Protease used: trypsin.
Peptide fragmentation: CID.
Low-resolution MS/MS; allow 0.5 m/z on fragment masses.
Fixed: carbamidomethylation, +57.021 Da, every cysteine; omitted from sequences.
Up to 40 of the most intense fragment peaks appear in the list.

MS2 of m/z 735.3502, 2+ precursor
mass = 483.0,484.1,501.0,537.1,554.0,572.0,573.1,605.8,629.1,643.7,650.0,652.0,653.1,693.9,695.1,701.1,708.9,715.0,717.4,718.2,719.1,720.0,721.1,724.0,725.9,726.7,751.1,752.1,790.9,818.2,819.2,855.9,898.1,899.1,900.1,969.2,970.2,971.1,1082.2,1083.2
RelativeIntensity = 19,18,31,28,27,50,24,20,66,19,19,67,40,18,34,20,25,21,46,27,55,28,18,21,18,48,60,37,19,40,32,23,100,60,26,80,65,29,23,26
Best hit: DGSQLAFVDNEFK, 0.99
Modified residues: none; Intensity explained: 54%; Cleavages seen: 7 of 12; Precursor neutral mass: 1468.686 Da
Peak annotations:
483.0: b5-H2O
501.0: b5
537.1: y4
554.0: b6-H2O
572.0: b6
573.1: b6 iso1
605.8: y10 2+
652.0: y5
701.1: b7-H2O
719.1: b7
720.0: b7 iso1
751.1: y6
752.1: y6 iso1
818.2: b8
898.1: y7
899.1: y7 iso1
969.2: y8
1082.2: y9